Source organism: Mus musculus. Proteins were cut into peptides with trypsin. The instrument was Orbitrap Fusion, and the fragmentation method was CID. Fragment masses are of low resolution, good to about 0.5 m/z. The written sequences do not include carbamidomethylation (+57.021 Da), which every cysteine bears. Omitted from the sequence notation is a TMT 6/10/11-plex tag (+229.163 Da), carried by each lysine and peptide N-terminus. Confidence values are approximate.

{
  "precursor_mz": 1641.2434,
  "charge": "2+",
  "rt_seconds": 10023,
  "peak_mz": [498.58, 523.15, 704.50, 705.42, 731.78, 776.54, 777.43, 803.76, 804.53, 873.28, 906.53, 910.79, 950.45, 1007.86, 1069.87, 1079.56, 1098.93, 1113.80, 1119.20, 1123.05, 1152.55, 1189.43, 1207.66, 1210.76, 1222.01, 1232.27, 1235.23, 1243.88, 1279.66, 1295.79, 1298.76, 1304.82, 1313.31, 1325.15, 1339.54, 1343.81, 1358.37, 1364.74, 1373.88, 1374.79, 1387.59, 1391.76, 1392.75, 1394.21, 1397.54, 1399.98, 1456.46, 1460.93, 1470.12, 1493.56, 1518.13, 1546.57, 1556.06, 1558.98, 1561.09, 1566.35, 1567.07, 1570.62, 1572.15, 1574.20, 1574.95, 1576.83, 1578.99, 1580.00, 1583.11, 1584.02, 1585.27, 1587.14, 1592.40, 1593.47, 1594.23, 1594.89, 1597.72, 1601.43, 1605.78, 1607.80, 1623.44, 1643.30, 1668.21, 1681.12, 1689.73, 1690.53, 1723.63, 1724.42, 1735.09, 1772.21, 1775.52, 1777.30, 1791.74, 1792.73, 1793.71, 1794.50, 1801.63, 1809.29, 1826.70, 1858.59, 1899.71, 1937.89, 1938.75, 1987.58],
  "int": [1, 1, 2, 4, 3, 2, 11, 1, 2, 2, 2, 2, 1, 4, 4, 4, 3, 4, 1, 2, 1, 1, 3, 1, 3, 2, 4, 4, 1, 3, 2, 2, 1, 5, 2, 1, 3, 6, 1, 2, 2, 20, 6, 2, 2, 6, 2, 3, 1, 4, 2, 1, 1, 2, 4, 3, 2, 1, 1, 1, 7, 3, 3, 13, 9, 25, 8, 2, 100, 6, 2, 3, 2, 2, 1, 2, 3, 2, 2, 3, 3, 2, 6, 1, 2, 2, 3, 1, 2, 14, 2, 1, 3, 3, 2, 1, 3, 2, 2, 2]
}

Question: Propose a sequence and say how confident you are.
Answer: DVMSDETNNEETES[Phospho]PSQEFVNITK, confident, 98%

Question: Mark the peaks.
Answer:
777.43,b5
1079.56,y7
1207.66,y8
1364.74,b10
1391.76,y10
1392.75,y10 isotope
1460.93,y11-H3PO4
1493.56,b11
1576.83,b12-H2O
1592.40,parent-H3PO4++
1723.63,b13
1792.73,b14-H3PO4
1793.71,b14-H3PO4 isotope
1899.71,y14-H2O
1987.58,b15

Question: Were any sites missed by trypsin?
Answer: No, none.

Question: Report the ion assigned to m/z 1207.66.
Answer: The ion at m/z 1207.66 is y8, corresponding to the last 8 residues (QEFVNITK), charge 1+.